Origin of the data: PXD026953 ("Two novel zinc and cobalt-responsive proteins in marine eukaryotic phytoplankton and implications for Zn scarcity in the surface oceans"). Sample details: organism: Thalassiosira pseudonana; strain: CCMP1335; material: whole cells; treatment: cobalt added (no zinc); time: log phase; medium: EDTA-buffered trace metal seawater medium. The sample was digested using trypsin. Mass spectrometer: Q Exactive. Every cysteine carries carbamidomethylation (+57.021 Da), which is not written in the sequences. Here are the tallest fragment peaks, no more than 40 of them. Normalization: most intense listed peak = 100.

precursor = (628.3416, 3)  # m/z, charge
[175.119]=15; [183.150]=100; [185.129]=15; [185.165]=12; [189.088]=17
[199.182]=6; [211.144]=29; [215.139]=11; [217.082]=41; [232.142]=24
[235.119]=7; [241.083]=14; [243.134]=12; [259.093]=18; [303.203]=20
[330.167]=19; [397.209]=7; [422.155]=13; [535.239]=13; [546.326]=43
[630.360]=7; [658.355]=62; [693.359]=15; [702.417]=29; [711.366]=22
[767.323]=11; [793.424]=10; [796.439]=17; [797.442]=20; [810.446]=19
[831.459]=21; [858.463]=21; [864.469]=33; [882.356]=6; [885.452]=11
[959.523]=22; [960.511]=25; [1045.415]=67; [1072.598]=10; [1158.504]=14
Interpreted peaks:
  183.150 a(2)
  211.144 b(2)
  303.203 y(3)
  397.209 int PIAD
  546.326 y(6)
  693.359 b(7)-H2O
  702.417 y(8)
  711.366 b(7)
  793.424 b(8)-NH3
  810.446 b(8)
  831.459 y(9)
  885.452 y(18)^2
  960.511 y(10)
Best candidate: IPIADNSVIEEGVGSVGVK 99%
Chemical formula: C82H139N21O29; Calculated mass: 1882.0048 Da; Precursor mass error: -0.9 ppm; Bonds covered: 9 of 18; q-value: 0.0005; From protein: RL7, ribosomal protein 7 (RL7, B8BV47); Residues the ladder does not order: I3-S7, G12-V13, G14-V16, G17-K19